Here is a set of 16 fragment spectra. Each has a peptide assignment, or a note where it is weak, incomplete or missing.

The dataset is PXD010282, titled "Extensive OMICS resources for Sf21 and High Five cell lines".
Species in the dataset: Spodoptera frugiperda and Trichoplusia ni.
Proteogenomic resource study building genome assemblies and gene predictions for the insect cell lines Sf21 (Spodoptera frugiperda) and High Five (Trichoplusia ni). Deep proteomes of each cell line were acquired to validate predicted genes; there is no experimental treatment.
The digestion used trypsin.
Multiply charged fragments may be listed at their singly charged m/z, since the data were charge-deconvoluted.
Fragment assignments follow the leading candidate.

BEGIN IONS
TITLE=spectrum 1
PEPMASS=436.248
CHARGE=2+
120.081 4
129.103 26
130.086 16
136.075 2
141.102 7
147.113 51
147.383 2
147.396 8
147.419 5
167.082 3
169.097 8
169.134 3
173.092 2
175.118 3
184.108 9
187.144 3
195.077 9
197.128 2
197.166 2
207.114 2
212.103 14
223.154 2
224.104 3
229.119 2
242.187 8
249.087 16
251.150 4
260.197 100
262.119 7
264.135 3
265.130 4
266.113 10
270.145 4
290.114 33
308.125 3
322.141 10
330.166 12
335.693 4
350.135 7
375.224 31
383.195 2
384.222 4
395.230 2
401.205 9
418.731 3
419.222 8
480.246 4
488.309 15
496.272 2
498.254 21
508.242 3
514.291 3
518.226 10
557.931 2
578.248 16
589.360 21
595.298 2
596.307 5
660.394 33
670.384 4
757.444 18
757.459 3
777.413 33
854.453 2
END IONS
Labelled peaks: {"y1": 147.113, "y2": 260.197, "y3": 375.224, "y4": 488.309, "y5": 589.360, "y6": 660.394, "y7": 757.444, "b2": 212.103, "y1-H2O": 129.103, "y1-NH3": 130.086, "y2-H2O": 242.187, "b2-NH3": 195.077, "b3-H2O": 265.130, "b3-NH3": 266.113, "b5-NH3": 480.246, "a2": 184.108, "internal PA-CO": 141.102, "internal PA": 169.097, "internal AT": 173.092, "internal ID": 229.119, "internal PAT": 270.145, "internal TID": 330.166, "internal ATID": 401.205, "internal PATID": 498.254}
Candidate sequences:
- NPATIDIK | 0.99
Precursor neutral mass: 870.481 Da
Order taken from the database: none

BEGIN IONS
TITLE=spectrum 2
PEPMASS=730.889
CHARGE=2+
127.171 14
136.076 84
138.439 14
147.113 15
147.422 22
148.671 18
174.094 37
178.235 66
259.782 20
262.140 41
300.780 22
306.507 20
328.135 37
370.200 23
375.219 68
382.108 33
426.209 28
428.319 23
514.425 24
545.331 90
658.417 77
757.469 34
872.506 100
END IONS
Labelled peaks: none made
Candidate sequences: unidentified
Precursor neutral mass: 1459.763 Da

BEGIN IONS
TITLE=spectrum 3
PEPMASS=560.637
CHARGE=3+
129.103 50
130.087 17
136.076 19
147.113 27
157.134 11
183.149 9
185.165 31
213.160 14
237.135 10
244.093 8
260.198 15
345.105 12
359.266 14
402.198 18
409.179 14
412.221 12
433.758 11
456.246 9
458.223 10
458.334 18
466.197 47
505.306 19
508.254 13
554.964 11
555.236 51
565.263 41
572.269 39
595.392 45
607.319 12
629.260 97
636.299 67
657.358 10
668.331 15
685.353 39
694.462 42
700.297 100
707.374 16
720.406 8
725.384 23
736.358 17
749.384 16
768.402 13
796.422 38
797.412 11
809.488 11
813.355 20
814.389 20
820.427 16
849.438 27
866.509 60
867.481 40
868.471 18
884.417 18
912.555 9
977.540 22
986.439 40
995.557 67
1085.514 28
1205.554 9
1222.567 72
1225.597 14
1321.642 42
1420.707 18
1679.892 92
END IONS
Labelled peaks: {"y1": 147.113, "y2": 260.198, "y3": 359.266, "y4": 458.334, "y5": 595.392, "y6": 694.462, "y7": 809.488, "y8": 866.509, "y8++": 433.758, "y9": 995.557, "b4": 458.223, "b5": 572.269, "b6": 685.353, "b7": 814.389, "b9": 986.439, "b10": 1085.514, "b11": 1222.567, "b12": 1321.642, "b13": 1420.707, "y1-H2O": 129.103, "y1-NH3": 130.087, "y9-H2O": 977.540, "b5-NH3": 555.236, "b6-NH3": 668.331, "b11-NH3": 1205.554, "a6": 657.358, "precursor-NH3+++": 554.964, "precursor": 1679.892, "internal VL-CO": 185.165, "internal VL": 213.160, "internal VH": 237.135, "internal DDN": 345.105}
Candidate sequences:
- KVDDNIEGDVHVVLK | 0.99
Precursor neutral mass: 1678.889 Da
Order taken from the database: K1-D4

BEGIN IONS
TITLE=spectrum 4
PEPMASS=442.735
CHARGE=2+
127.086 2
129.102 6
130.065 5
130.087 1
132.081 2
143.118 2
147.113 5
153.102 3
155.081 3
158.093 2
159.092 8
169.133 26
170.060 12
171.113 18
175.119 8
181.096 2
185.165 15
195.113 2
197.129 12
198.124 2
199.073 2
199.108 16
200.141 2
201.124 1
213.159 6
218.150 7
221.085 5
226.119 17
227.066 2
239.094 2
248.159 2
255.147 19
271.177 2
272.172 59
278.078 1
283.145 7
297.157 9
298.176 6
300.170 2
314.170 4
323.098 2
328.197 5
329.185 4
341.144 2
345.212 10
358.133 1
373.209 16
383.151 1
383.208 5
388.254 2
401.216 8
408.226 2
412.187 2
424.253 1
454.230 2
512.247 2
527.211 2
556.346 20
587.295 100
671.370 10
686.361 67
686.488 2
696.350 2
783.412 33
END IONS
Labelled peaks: {"y1": 175.119, "y2": 272.172, "y3": 401.216, "y4": 587.295, "y5": 686.361, "y6": 783.412, "b2": 199.108, "b3": 298.176, "y1-NH3": 158.093, "y2-NH3": 255.147, "y3-H2O": 383.208, "b2-H2O": 181.096, "a2": 171.113, "internal PV-CO": 169.133, "internal PV": 197.129, "internal PVWE": 512.247, "W immonium": 159.092}
Candidate sequences:
- TPVWEPR | 0.95
Precursor neutral mass: 883.455 Da
Order taken from the database: none

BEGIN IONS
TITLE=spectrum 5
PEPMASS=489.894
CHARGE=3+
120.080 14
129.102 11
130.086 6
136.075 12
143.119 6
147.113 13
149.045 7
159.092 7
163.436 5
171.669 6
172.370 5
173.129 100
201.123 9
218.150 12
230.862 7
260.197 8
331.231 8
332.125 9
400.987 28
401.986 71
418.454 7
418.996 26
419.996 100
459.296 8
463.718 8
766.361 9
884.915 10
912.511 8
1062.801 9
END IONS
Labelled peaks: none made
Candidate sequences: unknown
Precursor neutral mass: 1466.660 Da

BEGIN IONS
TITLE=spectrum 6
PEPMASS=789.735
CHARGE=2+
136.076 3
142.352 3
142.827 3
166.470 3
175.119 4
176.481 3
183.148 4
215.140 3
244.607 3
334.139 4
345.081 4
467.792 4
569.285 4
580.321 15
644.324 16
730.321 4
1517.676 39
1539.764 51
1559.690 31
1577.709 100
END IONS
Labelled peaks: none made
Candidate sequences: not identified
Precursor neutral mass: 1577.455 Da

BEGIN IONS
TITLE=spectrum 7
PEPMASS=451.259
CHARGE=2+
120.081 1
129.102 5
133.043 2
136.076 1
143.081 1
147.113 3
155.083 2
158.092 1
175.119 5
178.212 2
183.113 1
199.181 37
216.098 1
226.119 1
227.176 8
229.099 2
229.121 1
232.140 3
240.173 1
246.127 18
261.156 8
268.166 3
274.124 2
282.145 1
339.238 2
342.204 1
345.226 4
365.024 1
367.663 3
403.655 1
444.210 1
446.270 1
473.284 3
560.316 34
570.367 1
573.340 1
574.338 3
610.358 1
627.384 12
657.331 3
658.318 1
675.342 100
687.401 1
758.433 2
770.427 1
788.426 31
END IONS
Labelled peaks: {"y1": 175.119, "y2": 232.140, "y3": 345.226, "y4": 473.284, "y5": 560.316, "y6": 675.342, "y7": 788.426, "b2": 227.176, "b3": 342.204, "y1-NH3": 158.092, "y6-H2O": 657.331, "y6-NH3": 658.318, "a2": 199.181, "internal SQ": 216.098, "internal LDSQ": 444.210}
Candidate sequences:
- LLDSQLGR | 0.99
Precursor neutral mass: 900.503 Da
Order taken from the database: none

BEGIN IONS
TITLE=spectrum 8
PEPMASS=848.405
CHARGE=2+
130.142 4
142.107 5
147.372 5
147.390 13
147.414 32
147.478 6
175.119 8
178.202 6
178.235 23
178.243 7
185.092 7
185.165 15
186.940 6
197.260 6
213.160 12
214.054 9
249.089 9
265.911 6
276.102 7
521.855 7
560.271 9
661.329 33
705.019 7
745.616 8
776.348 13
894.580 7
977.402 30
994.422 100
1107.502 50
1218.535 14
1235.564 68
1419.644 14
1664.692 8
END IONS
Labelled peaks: none made
Candidate sequences: not identified
Precursor neutral mass: 1694.795 Da

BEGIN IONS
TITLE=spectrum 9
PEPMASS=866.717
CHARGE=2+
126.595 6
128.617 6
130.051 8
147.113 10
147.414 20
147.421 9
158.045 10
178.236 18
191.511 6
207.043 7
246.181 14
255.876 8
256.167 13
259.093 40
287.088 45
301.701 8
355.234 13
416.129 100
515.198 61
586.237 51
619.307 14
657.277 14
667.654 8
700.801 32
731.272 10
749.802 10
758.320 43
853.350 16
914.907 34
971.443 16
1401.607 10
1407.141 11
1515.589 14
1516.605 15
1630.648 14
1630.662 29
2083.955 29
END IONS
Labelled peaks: none made
Candidate sequences: unknown
Precursor neutral mass: 1731.419 Da

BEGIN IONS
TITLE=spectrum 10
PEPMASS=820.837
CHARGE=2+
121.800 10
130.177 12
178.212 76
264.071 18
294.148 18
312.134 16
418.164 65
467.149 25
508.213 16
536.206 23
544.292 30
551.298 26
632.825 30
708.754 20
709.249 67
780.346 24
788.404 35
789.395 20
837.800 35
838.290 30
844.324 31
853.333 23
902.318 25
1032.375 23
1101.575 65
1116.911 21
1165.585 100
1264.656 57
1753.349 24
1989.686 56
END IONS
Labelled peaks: none made
Candidate sequences: unassigned
Precursor neutral mass: 1639.659 Da

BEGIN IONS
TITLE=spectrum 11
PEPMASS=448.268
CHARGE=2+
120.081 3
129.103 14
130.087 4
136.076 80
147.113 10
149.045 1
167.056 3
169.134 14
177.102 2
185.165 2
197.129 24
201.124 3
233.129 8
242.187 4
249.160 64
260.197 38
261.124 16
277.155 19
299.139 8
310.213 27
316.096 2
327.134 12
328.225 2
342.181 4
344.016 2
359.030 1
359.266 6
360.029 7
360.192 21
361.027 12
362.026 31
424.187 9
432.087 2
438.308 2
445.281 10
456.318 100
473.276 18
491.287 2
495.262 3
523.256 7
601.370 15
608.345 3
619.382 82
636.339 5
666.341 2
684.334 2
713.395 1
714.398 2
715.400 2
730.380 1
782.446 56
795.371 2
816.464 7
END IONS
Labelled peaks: {"y1": 147.113, "y2": 260.197, "y3": 359.266, "y4": 456.318, "y5": 619.382, "y6": 782.446, "b2": 277.155, "b5": 636.339, "y1-H2O": 129.103, "y1-NH3": 130.087, "y2-H2O": 242.187, "y4-H2O": 438.308, "a2": 249.160, "a5": 608.345, "internal PV-CO": 169.134, "internal PV": 197.129, "internal YP-CO": 233.129, "internal YP": 261.124, "internal YY-CO": 299.139, "internal PVL": 310.213, "internal YY": 327.134, "internal YPV": 360.192, "internal YYP": 424.187, "internal YPVL": 473.276, "internal YYPV": 523.256, "Y immonium": 136.076}
Candidate sequences:
- IYYPVLK | 0.90
- LYYPVLK | 0.05
I/L variants: identical fragment masses.
Precursor neutral mass: 894.521 Da
Order taken from the database: none

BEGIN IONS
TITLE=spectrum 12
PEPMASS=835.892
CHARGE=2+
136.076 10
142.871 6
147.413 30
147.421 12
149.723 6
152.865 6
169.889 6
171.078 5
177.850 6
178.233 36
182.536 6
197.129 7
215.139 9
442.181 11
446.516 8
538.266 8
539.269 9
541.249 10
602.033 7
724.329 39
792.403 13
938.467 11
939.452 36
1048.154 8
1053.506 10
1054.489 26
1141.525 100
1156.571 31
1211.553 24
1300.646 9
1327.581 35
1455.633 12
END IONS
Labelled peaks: none made
Candidate sequences: unassigned
Precursor neutral mass: 1669.769 Da

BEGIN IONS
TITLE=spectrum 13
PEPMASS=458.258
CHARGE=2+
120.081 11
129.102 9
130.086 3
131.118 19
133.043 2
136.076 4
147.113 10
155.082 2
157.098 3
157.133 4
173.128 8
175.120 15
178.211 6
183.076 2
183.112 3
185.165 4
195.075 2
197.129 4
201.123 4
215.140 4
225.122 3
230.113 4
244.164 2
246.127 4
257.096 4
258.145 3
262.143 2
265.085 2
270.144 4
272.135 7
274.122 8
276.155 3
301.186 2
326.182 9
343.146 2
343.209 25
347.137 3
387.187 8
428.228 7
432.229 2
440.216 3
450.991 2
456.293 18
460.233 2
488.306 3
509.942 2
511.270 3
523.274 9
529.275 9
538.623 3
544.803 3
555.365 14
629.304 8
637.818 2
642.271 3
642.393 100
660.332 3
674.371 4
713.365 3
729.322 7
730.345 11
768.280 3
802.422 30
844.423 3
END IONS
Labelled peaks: {"y1": 175.120, "y3": 343.209, "y4": 456.293, "y5": 555.365, "y6": 642.393, "y7": 802.422, "b2": 274.122, "y3-NH3": 326.182, "b3-H2O": 343.146, "a2": 246.127, "internal C(+57.02)SV": 347.137, "C(cam) immonium": 133.043}
Candidate sequences:
- LC(+57.02)SVLPAR | 0.98
Precursor neutral mass: 914.501 Da
Order taken from the database: P6-A7

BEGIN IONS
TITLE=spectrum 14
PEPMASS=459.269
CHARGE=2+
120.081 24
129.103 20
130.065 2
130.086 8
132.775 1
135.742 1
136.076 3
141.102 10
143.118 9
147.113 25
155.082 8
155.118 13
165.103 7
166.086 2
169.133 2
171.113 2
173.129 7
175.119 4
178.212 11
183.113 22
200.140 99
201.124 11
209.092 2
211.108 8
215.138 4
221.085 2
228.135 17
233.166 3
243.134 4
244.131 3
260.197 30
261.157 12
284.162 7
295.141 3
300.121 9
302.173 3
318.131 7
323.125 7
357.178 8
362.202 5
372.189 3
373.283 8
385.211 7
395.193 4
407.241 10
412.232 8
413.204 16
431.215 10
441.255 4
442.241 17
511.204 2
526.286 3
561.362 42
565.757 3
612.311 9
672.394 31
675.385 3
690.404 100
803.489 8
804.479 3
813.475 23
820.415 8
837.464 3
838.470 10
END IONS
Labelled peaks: {"y1": 147.113, "y2": 260.197, "y3": 373.283, "y5": 561.362, "y6": 690.404, "y7": 803.489, "b2": 228.135, "b3": 357.178, "y1-H2O": 129.103, "y1-NH3": 130.086, "y6-H2O": 672.394, "b2-NH3": 211.108, "a2": 200.140, "internal SI-CO": 173.129, "internal SI-H2O": 183.113, "internal SI": 201.124, "internal LE-CO": 215.138, "internal LE": 243.134, "internal TSI-H2O": 284.162, "internal ETS-H2O": 300.121, "internal TSI": 302.173, "internal ETS": 318.131, "internal LETS": 431.215}
Candidate sequences:
- NLETSILK | 0.85
Precursor neutral mass: 916.523 Da
Order taken from the database: T4-S5

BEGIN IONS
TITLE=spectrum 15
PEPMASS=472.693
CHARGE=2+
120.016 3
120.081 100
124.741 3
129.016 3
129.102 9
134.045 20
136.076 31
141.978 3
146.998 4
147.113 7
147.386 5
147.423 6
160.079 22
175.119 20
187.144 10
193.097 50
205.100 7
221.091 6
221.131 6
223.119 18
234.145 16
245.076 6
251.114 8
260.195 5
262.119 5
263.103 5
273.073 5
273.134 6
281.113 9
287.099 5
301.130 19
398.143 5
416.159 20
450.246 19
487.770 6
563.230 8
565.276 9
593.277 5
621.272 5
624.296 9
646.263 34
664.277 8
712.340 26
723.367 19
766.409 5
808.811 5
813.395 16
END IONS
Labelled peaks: {"y1": 134.045, "y2": 281.113, "b2": 301.130, "b3": 416.159, "b4": 563.230, "b5": 664.277, "y2-H2O": 263.103, "b3-H2O": 398.143, "b5-H2O": 646.263, "a2": 273.134, "F immonium": 120.081, "Y immonium": 136.076}
Candidate sequences:
- HYDFTFD | 0.70
Precursor neutral mass: 943.371 Da

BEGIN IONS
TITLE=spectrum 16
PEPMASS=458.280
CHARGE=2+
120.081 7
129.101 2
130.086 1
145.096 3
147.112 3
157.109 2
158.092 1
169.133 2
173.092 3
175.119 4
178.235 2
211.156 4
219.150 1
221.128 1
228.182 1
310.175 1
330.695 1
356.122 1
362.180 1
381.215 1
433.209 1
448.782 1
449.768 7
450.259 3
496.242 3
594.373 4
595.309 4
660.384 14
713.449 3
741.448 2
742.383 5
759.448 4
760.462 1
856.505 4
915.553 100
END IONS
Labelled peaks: {"y1": 175.119, "y6": 660.384, "y6++": 330.695, "y7": 759.448, "b6": 594.373, "b7": 741.448, "y1-H2O": 157.109, "y1-NH3": 158.092, "y3-NH3": 362.180, "a2": 228.182, "a7": 713.449, "precursor-NH3++": 449.768, "precursor": 915.553, "F immonium": 120.081}
Candidate sequences:
- RVPLAGFR | 0.80
Precursor neutral mass: 914.545 Da